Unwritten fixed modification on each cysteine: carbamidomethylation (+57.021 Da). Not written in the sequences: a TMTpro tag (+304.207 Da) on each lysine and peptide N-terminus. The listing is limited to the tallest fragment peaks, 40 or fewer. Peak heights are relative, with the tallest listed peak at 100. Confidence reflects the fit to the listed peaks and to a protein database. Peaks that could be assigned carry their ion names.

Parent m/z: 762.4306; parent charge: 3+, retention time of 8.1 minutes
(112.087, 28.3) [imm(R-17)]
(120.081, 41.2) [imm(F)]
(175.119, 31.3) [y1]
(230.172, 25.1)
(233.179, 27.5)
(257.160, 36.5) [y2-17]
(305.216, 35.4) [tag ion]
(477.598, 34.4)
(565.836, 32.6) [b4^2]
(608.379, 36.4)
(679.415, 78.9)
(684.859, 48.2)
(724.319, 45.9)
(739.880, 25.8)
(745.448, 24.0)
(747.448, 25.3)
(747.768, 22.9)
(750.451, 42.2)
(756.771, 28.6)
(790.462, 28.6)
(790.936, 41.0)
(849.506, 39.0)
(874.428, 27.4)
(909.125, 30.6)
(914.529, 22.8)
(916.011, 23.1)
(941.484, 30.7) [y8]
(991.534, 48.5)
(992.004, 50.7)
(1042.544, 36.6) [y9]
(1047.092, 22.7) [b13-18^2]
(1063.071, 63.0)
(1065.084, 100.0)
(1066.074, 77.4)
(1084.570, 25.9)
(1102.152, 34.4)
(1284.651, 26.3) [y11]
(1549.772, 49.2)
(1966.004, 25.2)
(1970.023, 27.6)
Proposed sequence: KYTEITATYFQGVR
Confidence in the match: probable
Not ruled out: none found
Mods: only the fixed ones
Calculated mass: 2284.2713 Da
Mass error: -0.6 ppm
Bond coverage: 5 of 13
Residues the ladder does not order: K1-T3, A7-V13

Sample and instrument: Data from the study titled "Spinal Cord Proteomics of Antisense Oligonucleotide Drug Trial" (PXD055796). The sample was taken from Homo sapiens. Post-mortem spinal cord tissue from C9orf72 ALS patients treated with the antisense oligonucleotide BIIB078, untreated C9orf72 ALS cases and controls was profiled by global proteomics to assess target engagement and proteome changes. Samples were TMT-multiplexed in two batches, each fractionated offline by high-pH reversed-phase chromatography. Recorded for this sample: run type: fraction series; material: spinal cord tissue; extract: high-pH reversed-phase peptide fraction; fraction: 24. Protein cleavage by trypsin. Run on Orbitrap Astral, fragmented with HCD.